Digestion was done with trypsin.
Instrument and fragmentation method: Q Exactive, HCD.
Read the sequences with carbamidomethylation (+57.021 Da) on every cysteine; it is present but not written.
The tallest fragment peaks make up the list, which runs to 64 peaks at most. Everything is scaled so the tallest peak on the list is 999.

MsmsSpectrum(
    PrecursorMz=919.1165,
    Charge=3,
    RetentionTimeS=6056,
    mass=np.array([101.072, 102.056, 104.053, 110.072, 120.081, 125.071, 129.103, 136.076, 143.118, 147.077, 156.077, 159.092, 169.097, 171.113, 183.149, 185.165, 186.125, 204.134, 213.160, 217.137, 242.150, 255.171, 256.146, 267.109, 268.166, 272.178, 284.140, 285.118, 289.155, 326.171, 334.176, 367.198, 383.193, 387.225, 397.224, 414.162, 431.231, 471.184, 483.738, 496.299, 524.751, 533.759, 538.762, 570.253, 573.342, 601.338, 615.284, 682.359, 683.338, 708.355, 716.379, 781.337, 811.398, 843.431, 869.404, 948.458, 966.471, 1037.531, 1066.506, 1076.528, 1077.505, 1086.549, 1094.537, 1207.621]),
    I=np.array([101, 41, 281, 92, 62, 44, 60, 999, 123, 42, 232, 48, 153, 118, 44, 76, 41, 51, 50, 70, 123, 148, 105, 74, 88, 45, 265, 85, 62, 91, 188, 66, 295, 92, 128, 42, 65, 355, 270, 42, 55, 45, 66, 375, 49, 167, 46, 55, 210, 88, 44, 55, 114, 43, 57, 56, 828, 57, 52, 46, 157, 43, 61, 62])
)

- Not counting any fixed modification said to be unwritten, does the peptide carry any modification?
  No modification to report.

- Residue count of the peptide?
  A total of 25 residues.

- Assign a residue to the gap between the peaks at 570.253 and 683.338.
  Between the peaks lies a gap of 113.085, matching leucine or isoleucine (L/I), for which the residue mass is 113.084.

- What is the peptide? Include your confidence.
  #1 GIYPAVDPLDSTSTMLQPWIVGEEH, 0.99

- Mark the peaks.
  101.072 (imm Q); 102.056 (imm E); 104.053 (imm M); 110.072 (imm H); 136.076 (imm Y); 143.118 (a2); 156.077 (y1); 159.092 (imm W); 169.097 (internal PA); 171.113 (b2); 185.165 (internal IV-CO); 213.160 (internal IV); 242.150 (internal LQ); 256.146 (internal PW-CO); 267.109 (y2-H2O); 268.166 (internal PAV); 284.140 (internal PW); 285.118 (y2); 326.171 (internal DPL); 334.176 (b3); 383.193 (internal PAVD); 397.224 (internal PWI); 414.162 (y3); 431.231 (b4); 471.184 (y4); 483.738 (y8++); 538.762 (y9-H2O++); 570.253 (y5); 573.342 (a6); 601.338 (b6); 682.359 (internal PWIVGE); 683.338 (y6); 948.458 (y8-H2O); 966.471 (y8); 1077.505 (y9-NH3); 1094.537 (y9); 1207.621 (y10)

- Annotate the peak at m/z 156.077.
  The peak at m/z 156.077 belongs to y1, i.e. the last residue (H), charge 1+.

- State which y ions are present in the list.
  y1, y2, y3, y4, y5, y6, y8, y9 and y10.

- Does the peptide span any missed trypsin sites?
  Missed sites: 0.

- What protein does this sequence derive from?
  ATP synthase subunit beta, chloroplastic (atpB, P06284), residues 358 to 382.